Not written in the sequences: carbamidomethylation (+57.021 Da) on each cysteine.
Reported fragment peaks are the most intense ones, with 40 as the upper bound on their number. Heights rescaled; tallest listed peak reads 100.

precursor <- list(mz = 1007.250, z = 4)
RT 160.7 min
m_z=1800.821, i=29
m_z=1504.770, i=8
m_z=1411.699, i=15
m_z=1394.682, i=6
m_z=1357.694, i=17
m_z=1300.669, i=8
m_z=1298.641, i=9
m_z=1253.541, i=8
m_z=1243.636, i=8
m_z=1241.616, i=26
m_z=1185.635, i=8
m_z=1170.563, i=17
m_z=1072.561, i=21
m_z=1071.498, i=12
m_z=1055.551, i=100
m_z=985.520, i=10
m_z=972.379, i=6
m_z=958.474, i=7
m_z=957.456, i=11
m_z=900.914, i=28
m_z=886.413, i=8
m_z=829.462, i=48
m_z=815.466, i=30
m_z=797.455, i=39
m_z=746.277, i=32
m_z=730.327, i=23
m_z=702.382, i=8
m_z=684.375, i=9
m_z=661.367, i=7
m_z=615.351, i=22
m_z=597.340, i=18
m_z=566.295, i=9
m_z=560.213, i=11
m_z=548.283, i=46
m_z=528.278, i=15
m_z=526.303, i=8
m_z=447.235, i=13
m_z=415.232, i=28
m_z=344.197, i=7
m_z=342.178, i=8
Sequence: VTPVFASIPSDTTVEVGANVQLPCSSQGEPEPAITWNK
Conf.: 0.90
Chemical formula: C177H277N45O60S; Calculated mass: 4024.9728 Da; Intensity explained: 69%; Order not shown by the fragments: V1-A6, P9-Q21, P23-Q27, G28-E29, P30-E31, P32-A33, W36-K38
Annotated peaks:
m_z=1800.821, i=29, label=y16
m_z=1504.770, i=8, label=unassigned
m_z=1411.699, i=15, label=unassigned
m_z=1394.682, i=6, label=unassigned
m_z=1357.694, i=17, label=unassigned
m_z=1300.669, i=8, label=unassigned
m_z=1298.641, i=9, label=unassigned
m_z=1253.541, i=8, label=unassigned
m_z=1243.636, i=8, label=unassigned
m_z=1241.616, i=26, label=y11
m_z=1185.635, i=8, label=unassigned
m_z=1170.563, i=17, label=unassigned
m_z=1072.561, i=21, label=unassigned
m_z=1071.498, i=12, label=unassigned
m_z=1055.551, i=100, label=y9
m_z=985.520, i=10, label=unassigned
m_z=972.379, i=6, label=unassigned
m_z=958.474, i=7, label=unassigned
m_z=957.456, i=11, label=y17++
m_z=900.914, i=28, label=y16++
m_z=886.413, i=8, label=unassigned
m_z=829.462, i=48, label=y7
m_z=815.466, i=30, label=b8
m_z=797.455, i=39, label=b8-H2O
m_z=746.277, i=32, label=unassigned
m_z=730.327, i=23, label=unassigned
m_z=702.382, i=8, label=b7
m_z=684.375, i=9, label=b7-H2O
m_z=661.367, i=7, label=y5
m_z=615.351, i=22, label=b6
m_z=597.340, i=18, label=b6-H2O
m_z=566.295, i=9, label=unassigned
m_z=560.213, i=11, label=internal PCSSQ
m_z=548.283, i=46, label=y4
m_z=528.278, i=15, label=y9++
m_z=526.303, i=8, label=b5-H2O
m_z=447.235, i=13, label=y3
m_z=415.232, i=28, label=y7++
m_z=344.197, i=7, label=internal PVF
m_z=342.178, i=8, label=internal NVQ

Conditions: The biological source of the sample is Homo sapiens. Recorded for this sample: strain: OVCAR433; material: exosomes from cell culture; health: epithelial ovarian cancer; method: Q Exactive LC-MS/MS. Cleavage enzyme: trypsin. These are HCD spectra.